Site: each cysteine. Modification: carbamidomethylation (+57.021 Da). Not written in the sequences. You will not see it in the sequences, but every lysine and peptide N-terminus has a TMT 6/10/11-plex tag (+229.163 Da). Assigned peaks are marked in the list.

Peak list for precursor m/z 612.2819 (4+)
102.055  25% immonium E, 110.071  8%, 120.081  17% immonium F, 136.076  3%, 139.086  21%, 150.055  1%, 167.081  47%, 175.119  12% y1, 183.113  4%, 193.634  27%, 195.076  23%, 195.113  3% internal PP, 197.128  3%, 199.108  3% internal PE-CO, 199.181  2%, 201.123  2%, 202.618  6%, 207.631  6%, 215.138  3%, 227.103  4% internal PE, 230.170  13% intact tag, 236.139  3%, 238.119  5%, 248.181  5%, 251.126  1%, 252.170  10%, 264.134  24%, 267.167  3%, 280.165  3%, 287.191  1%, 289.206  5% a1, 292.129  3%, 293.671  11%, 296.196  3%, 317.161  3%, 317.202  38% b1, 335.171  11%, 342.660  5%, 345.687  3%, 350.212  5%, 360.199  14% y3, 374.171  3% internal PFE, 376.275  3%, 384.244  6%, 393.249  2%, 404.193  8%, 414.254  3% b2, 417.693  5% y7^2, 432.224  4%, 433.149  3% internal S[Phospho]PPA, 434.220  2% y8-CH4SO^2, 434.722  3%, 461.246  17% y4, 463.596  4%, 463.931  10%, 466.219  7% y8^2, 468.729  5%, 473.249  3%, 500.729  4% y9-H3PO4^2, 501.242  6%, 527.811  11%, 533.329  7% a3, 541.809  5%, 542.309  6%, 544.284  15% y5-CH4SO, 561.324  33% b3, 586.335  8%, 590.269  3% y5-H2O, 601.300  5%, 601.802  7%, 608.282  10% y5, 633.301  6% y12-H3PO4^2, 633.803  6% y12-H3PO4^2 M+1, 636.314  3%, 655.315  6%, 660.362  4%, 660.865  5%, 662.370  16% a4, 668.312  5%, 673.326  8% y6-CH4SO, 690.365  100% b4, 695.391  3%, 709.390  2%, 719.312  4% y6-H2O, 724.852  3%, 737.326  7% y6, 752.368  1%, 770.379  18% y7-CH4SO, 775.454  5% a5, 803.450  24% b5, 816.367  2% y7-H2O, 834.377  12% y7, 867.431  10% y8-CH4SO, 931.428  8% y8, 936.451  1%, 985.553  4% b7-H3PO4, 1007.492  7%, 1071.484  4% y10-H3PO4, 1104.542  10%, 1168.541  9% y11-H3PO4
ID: SPFEIIS[Phospho]PPAS[Phospho]PPEM[Oxidation]TGQR (prob. 0.99)
Calculated monoisotopic mass: 2445.0891 Da
Precursor mass error: +3.8 ppm
Bonds covered: 12 of 18
Protein: Microtubule-associated protein 1A (Map1a, Q9QYR6)
Protein positions: 1762-1780
Organism: Mus musculus

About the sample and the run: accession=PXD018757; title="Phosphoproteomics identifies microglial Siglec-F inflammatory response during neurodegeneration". Source organism: Mus musculus. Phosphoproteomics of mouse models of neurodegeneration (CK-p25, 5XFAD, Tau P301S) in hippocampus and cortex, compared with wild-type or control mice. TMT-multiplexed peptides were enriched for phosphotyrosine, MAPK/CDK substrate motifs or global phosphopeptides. Conditions of this sample: method: TMT labelled, phosphopeptide enrichment, LC-MS/MS. The proteins had been digested by trypsin. How were the ions fragmented? By HCD.